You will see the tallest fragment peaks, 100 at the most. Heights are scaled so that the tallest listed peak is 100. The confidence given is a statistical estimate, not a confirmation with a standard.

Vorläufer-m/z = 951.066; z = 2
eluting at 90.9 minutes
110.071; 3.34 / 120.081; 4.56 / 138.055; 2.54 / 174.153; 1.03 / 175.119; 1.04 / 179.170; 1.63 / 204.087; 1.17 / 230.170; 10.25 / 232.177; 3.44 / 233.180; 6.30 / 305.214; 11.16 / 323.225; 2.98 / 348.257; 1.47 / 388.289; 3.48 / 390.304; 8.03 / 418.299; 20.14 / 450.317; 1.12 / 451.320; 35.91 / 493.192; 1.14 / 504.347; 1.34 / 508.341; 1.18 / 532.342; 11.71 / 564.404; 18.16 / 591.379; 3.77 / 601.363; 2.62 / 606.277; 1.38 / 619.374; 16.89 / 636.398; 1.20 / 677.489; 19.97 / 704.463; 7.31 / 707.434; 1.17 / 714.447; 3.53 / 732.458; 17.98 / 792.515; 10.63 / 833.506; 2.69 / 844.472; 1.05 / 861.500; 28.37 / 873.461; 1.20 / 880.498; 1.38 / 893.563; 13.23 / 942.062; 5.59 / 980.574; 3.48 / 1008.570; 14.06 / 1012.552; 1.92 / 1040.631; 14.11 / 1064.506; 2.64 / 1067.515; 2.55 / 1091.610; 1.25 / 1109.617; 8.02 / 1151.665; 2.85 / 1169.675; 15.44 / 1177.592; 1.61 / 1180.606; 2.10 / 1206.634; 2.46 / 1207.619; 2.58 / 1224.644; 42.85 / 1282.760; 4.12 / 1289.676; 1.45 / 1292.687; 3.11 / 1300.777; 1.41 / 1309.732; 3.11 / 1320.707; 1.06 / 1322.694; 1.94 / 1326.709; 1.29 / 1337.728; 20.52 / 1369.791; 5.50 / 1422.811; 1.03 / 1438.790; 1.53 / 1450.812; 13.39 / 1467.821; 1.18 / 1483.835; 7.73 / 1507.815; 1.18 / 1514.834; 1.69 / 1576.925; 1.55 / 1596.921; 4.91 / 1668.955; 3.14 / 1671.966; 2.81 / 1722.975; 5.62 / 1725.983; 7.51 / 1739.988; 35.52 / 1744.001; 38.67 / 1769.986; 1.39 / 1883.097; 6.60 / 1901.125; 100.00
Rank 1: [TMTpro]-LNSIEFTDIIK[TMTpro]
Confidence: confident
Other candidates: none
Formula: C75[13C]14H147N15[15N]4O25
Calculated mass: 1900.1167 Da
Matched intensity: 74%
Protein's organism: Rattus norvegicus
Ions assigned:
ion	m/z
y1	451.32
y2	564.40
y3	677.49
y4	792.52
y5	893.56
y6	1040.63
y7	1169.68
y8	1282.76
y9	1369.79
y10	1483.84
b1	418.30
b2	532.34
b3	619.37
b4	732.46
b5	861.50
b6	1008.57
b7	1109.62
b8	1224.64
b9	1337.73
b10	1450.81
y7-H2O	1151.67
b3-H2O	601.36
b4-H2O	714.45
b5-NH3	844.47
b7-H2O	1091.61
b8-H2O	1206.63
b8-NH3	1207.62
b9-NH3	1320.71
a1	390.30
a2	504.35
a3	591.38
a4	704.46
a5	833.51
a6	980.57
a9	1309.73
a10	1422.81
precursor-H2O^2+	942.06
precursor	1901.13
internal-EFTD	493.19
imm F	120.08
tag ion	305.21

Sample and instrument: The origin of the sample is Rattus norvegicus. Experimental condition: material: hippocampus; time: aged (70 weeks old at start); tmt mix: ethanol gavage and water gavage rats; fraction: 8. The protease used was trypsin. Instrument for these spectra: Q Exactive HF.